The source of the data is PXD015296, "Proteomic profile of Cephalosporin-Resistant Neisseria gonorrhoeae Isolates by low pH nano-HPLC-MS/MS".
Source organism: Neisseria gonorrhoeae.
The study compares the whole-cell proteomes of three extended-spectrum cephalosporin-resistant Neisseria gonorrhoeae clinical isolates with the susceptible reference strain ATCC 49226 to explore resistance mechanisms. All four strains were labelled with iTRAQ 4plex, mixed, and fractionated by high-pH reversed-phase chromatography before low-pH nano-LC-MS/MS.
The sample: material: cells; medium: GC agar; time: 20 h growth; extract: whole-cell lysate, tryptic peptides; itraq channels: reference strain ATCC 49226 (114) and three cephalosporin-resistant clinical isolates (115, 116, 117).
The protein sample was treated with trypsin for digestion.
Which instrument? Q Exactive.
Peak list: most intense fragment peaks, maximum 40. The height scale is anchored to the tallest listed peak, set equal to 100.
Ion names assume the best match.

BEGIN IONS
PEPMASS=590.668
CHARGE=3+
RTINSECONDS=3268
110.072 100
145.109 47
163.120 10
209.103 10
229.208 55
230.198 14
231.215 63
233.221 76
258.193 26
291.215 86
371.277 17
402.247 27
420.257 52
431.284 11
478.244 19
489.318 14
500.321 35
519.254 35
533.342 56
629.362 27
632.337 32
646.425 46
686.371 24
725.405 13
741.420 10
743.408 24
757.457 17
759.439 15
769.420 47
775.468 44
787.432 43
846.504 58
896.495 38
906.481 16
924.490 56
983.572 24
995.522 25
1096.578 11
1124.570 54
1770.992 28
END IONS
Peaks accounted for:
H immonium	110.07
whole tag	145.11
int(HA)	209.10
a1	230.20
b1	258.19
y1	291.22
b2	371.28
y2-H2O	402.25
y2	420.26
b3	500.32
y3	533.34
b4	629.36
y4	646.43
y5-H2O	757.46
a6	759.44
b6-H2O	769.42
y5	775.47
b6	787.43
y6	846.50
a7	896.50
b7-H2O	906.48
b7	924.49
y7	983.57
b8	995.52
a9	1096.58
b9	1124.57
Interpretation: [+144.1021]-IIEEGTHAELLEK[+144.1021] [firm, 99%]
Mods: an iTRAQ 4-plex tag on the N-terminus and an iTRAQ 4-plex tag on K13
Elemental formula: C73[13C]6H132N18[15N]2O25
Calculated monoisotopic mass: 1768.9814 Da
Matched intensity: 71%
Backbone bonds with an ion: 11 of 12
Measured neutral mass: 1768.982 Da